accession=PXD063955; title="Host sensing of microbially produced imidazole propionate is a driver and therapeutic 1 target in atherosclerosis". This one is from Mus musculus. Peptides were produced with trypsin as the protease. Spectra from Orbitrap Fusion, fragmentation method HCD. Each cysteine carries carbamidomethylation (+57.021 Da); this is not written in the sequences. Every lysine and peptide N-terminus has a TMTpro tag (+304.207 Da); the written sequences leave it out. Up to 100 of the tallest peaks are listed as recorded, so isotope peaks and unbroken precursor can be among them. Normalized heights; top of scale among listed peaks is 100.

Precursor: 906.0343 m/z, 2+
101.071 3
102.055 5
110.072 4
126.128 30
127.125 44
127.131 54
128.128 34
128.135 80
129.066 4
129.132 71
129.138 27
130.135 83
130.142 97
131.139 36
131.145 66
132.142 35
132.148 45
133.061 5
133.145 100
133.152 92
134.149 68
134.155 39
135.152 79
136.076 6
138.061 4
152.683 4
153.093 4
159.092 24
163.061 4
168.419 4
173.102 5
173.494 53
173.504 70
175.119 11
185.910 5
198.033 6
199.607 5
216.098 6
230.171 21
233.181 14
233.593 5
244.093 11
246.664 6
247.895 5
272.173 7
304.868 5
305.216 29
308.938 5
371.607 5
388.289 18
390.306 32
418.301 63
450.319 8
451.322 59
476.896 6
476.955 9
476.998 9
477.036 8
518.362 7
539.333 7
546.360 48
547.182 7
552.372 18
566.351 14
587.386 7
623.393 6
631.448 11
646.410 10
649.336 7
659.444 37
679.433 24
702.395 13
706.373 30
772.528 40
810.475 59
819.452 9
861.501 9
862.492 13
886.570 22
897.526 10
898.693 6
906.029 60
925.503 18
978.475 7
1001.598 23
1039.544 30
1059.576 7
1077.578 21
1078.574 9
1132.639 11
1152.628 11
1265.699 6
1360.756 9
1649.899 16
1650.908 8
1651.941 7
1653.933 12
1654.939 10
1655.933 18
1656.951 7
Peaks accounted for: y1 (451.322) | y2 (566.351) | y3 (679.433) | y4 (810.475) | y5 (925.503) | y6 (1039.544) | y7 (1152.628) | b1 (418.301) | b2 (546.360) | b3 (659.444) | b4 (772.528) | b5 (886.570) | b6 (1001.598) | b7 (1132.639) | b9 (1360.756) | a1 (390.306) | a2 (518.362) | a3 (631.448) | p-NH3^2 (897.526) | imm. Q (101.071) | whole tag (305.216) | reporter ion (126.128) | reporter ion (127.125) | reporter ion (127.131) | reporter ion (128.128) | reporter ion (128.135) | reporter ion (129.132) | reporter ion (129.138) | reporter ion (130.135) | reporter ion (130.142) | reporter ion (131.139) | reporter ion (131.145) | reporter ion (132.142) | reporter ion (132.148) | reporter ion (133.145) | reporter ion (133.152) | reporter ion (134.149) | reporter ion (134.155) | reporter ion (135.152)
Proposed peptide: IQLINN(+0.98)MLDK
Confidence in the match: 99%
Theoretical neutral mass: 1810.0520 Da
Intensity explained: 70%
Bonds covered: 9 of 9
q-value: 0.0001
Protein match: Phosphoglycerate kinase 1 (Pgk1, P09411)
Position in protein: 221-230
Residues the ladder does not order: none